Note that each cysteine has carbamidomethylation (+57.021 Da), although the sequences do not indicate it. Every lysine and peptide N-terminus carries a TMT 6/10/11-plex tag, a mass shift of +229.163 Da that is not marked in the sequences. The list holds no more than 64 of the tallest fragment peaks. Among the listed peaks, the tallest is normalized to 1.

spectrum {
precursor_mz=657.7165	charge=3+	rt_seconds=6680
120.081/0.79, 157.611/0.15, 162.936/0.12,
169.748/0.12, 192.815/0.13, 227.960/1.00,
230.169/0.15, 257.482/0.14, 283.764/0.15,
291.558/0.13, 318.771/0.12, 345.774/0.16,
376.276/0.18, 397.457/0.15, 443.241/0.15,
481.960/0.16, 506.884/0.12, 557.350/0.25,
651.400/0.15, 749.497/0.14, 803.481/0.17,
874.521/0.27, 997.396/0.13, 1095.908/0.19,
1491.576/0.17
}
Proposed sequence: LVDVFALFGEFQK (prob. 90%)
Mods: only the fixed ones; Chemical formula: C90[13C]8H149N17[15N]2O23; Theoretical neutral mass: 1970.1283 Da; Precursor error: -0.3 ppm; Backbone bonds with an ion: 5 of 12; Neutral mass: 1970.128 Da
Ions assigned:
120.081: imm(F)
874.521: b6
557.350: b3
376.276: y1
803.481: b5
230.169: tag ion
651.400: y3

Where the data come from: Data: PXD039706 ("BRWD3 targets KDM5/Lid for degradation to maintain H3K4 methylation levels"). The sample is from Drosophila melanogaster. Experimental condition: material: embryos; time: 18-24 h after egg laying; extract: anti-HA immunoprecipitation; mixed conditions: BRWD3-HA IP and Oregon-R control IP, 3 replicates each. Enzymatic digestion was performed using trypsin. Spectra from Orbitrap Fusion, fragmentation method HCD.